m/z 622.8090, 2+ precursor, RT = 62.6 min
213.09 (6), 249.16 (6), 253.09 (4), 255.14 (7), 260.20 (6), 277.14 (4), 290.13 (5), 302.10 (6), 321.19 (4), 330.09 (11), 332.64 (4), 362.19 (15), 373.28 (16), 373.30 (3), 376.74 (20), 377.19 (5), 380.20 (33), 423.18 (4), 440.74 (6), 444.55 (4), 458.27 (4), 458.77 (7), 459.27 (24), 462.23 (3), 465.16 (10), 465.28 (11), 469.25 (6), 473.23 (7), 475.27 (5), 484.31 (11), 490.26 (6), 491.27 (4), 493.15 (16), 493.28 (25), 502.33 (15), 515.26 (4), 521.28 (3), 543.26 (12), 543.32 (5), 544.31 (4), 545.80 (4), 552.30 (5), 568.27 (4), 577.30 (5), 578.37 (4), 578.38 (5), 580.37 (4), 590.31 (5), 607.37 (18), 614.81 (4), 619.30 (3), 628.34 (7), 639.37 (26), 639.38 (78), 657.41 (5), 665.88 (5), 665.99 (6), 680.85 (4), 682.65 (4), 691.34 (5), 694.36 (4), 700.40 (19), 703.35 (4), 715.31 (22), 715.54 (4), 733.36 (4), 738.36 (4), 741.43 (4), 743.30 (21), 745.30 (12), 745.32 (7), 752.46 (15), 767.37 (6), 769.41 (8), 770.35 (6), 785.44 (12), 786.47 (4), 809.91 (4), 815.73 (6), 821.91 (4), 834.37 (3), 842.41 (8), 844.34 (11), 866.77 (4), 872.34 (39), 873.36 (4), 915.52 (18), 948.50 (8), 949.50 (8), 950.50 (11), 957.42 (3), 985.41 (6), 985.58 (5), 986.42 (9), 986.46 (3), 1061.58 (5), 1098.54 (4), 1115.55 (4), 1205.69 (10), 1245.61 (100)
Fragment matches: {"260.20": "y(2) +LK", "373.28": "y(3) +L", "502.33": "y(4) +E", "639.38": "y(5) +H", "752.46": "y(6) +I", "376.74": "y(6) 2+", "915.52": "y(7) +Y", "458.27": "y(7) 2+", "330.09": "b(2) +C(+39.99)W", "493.15": "b(3) +Y", "743.30": "b(5) +IH", "872.34": "b(6) +E", "985.41": "b(7) +L", "484.31": "y(4)-H2O", "302.10": "a(2)", "465.16": "a(3)", "493.28": "int IHEL", "543.26": "int YIHE"}
Match: C(+39.99)WYIHELLK
Posterior probability: 75%
Measured neutral mass: 1243.603 Da

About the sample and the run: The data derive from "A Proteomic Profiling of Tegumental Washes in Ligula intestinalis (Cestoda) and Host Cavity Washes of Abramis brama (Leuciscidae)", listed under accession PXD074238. Recorded for this sample: extract: PBS wash with protease inhibitors. Protease for the digest: trypsin. Mass spectrometer: timsTOF Pro.